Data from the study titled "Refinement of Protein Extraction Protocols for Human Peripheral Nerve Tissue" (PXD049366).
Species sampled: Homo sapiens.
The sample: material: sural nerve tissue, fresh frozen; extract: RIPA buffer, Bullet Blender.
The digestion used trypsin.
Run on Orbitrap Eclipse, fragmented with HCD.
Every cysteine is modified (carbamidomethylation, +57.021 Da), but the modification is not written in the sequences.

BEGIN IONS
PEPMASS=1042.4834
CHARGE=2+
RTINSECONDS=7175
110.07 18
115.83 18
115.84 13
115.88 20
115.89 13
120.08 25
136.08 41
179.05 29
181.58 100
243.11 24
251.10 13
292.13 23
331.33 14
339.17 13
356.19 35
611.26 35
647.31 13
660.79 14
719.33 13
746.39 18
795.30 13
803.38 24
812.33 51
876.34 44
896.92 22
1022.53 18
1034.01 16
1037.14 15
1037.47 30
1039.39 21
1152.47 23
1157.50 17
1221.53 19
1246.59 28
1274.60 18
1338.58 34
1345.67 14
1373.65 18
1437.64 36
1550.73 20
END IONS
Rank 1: RM[Oxidation]PCAEDYLSVVLNQLC
Estimated confidence: 60%
Alternative assignments: RMP[Oxidation]CAEDYLSVVLNQLC (40%)
Taxon: Homo sapiens
Assigned peaks (best match): 136.08 Y immonium | 179.05 y(1) | 292.13 y(2) | 356.19 int. LNQ | 611.26 b(10)-H2O^2+ | 647.31 y(5) | 660.79 b(11)-H2O^2+ | 719.33 b(12)^2+ | 746.39 y(6) | 812.33 b(7)-CH4SO | 876.34 b(7) | 896.92 b(15)^2+ | 1039.39 b(8) | 1152.47 b(9) | 1338.58 b(11) | 1373.65 b(12)-CH4SO | 1437.64 b(12) | 1550.73 b(13)